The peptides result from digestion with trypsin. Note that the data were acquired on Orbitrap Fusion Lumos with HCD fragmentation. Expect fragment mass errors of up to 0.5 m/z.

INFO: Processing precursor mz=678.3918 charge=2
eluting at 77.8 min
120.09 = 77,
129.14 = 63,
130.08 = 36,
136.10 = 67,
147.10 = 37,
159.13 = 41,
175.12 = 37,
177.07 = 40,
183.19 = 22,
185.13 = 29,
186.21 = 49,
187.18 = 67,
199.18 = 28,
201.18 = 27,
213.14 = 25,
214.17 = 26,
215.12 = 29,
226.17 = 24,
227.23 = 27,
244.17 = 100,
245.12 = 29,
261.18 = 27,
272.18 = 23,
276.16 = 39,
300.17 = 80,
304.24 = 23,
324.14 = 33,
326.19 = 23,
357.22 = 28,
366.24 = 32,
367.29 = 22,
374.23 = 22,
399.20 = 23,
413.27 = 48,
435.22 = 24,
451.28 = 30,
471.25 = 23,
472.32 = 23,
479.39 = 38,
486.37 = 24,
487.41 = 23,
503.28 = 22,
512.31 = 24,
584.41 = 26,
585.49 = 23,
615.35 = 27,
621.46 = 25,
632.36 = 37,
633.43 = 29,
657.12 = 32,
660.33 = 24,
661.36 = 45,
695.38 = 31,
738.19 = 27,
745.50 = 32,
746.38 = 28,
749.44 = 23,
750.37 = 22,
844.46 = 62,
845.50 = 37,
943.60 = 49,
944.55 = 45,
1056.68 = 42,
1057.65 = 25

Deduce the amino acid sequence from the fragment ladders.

Given a precursor m/z of 678.3918 and a charge of 2+, the neutral mass equals 1354.769 Da.

The y series goes from the C-terminus, and its starting value is water plus a proton (19.018):
y1 147.10: +128.08 = K/Q
y2 261.18: +114.08 = N
y3 374.23: +113.05 = L/I
y4 503.28: +129.05 = E
y5 632.36: +129.08 = E
y6 745.50: +113.14 = L/I
y7 844.46: +98.96 = V
y8 943.60: +99.14 = V
y9 1056.68: +113.08 = L/I
Between the last y ion and the whole peptide (MH+): 299.10 = a gap that may be L/I + W (this step gives no order)

b ladder (N-terminus first), start = proton (1.007):
b? 187.18: +186.17 = a gap that may be W, or A + D, or E + G, or S + V (this step gives no order)
b? 300.17: +112.99 = L/I
b? 413.27: +113.10 = L/I
b? 512.31: +99.04 = V

These singly charged ions give only part of the sequence: [186.17 Da]LLVVLEELN(K/Q). L = Leu or Ile.

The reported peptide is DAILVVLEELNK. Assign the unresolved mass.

- DA: calculated 186.064, observed 186.17
The peptide's calculated mass is 1354.771 Da.

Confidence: 99%
Assigned peaks: y1-H2O at 129.14, y1 at 147.10, a2 at 159.13, b2 at 187.18, y2 at 261.18, a3 at 272.18, b3 at 300.17, y3-NH3 at 357.22, y3 at 374.23, b4 at 413.27, y8++ at 472.32, y4-NH3 at 486.37, y4 at 503.28, b5 at 512.31, y5-NH3 at 615.35, y5 at 632.36, y6 at 745.50, y7 at 844.46, y7 isotope at 845.50, y8 at 943.60, y9 at 1056.68, y9 isotope at 1057.65